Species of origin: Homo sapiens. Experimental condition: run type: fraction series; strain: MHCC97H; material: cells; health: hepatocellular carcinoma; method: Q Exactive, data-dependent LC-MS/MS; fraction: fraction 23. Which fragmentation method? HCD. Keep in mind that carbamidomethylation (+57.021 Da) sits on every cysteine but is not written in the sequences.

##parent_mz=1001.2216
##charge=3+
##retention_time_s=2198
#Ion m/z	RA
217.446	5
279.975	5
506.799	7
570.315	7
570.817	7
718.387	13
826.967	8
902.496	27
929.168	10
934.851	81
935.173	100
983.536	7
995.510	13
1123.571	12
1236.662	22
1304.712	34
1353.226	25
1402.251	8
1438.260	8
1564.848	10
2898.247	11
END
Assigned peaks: y8 (995.510) | y9 +Q (1123.571) | y10 +L (1236.662) | y13 +SQL (1564.848) | y24^2 (1304.712) | y25^2 +P (1353.226) | y25^3 (902.496) | y26^3 +P (934.851) | b17^2 (826.967)
Candidate sequences:
- KAPPPLAAALAHEAVSQLLQTDLSEFRK (high, 90%)
Modifications: none | Formula: C135H221N37O40 | Precursor mass error: +1.1 ppm | Species: Homo sapiens | Neutral mass: 3000.643 Da | Order taken from the database: K1-A2, P5-V15, S16-Q17, T21-K28